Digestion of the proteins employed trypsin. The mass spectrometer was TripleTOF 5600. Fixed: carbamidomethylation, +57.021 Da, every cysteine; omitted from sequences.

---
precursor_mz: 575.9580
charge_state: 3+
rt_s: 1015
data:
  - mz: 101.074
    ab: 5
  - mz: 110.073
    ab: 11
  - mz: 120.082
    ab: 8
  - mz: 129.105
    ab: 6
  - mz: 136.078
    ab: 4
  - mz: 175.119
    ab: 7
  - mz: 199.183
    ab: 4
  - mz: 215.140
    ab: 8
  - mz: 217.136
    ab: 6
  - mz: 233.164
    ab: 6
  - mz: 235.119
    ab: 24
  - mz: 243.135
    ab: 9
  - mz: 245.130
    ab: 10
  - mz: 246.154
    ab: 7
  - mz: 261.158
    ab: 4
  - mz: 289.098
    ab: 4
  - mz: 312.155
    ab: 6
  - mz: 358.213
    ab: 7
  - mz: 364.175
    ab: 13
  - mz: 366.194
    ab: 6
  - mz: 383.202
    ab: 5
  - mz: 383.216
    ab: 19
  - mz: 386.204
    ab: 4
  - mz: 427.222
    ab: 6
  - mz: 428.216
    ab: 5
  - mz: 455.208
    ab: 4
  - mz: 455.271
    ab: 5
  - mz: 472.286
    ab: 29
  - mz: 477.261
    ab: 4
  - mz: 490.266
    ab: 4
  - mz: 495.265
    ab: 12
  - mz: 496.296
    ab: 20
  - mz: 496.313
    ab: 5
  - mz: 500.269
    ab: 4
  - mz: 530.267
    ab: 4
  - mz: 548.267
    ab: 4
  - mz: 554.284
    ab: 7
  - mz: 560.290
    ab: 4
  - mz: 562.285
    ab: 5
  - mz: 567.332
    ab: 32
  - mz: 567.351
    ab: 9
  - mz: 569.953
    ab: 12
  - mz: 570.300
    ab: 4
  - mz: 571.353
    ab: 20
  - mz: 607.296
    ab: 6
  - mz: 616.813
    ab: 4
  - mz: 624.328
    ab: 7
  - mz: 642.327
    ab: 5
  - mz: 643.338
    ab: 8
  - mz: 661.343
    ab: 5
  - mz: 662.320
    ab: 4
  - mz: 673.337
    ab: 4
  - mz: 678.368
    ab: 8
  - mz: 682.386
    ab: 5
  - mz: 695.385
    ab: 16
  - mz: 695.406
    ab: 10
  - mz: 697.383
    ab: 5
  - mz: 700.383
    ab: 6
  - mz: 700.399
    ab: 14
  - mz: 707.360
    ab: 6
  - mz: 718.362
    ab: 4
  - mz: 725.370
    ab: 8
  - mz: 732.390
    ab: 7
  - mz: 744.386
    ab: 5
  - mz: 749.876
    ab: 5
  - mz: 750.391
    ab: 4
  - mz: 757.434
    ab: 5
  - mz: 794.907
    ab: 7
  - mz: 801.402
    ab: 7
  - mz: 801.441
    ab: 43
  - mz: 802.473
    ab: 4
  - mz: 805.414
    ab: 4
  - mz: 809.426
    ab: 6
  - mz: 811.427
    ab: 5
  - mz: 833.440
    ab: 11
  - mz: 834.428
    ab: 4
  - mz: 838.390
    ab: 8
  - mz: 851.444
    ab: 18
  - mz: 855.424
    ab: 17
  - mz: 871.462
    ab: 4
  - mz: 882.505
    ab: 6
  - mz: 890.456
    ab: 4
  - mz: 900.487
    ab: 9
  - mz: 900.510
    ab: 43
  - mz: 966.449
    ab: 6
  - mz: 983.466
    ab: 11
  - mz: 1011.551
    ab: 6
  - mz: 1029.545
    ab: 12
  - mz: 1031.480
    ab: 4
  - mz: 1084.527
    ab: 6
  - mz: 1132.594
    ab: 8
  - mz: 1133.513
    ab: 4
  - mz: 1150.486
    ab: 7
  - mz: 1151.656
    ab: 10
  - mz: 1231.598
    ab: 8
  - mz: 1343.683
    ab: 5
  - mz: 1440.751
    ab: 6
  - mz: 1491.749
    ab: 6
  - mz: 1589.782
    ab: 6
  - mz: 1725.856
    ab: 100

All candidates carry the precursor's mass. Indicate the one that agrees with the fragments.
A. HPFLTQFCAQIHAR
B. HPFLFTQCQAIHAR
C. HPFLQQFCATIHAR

B fits best.

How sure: firm
Peak labels:
mz,ion
110.07,imm. H
120.08,imm. F
175.12,y1
235.12,b2
246.15,y2
358.21,internal-PFL
364.18,b3-H2O
366.19,y3-NH3
383.22,y3
427.22,b7-H2O^2+
428.22,y7^2+
477.26,b4-H2O
490.27,internal-LFTQ
495.27,b4
496.30,y4
567.33,y5
569.95,prec-H2O^3+
607.30,y10-H2O^2+
624.33,b5-H2O
678.37,y6-NH3
695.39,y6
725.37,b6-H2O
794.91,y13^2+
838.39,y7-NH3
855.42,y7
871.46,b7
966.45,y8-NH3
983.47,y8
1031.48,b8
1084.53,y9
1231.60,y10
1343.68,b11
1491.75,y12
1725.86,prec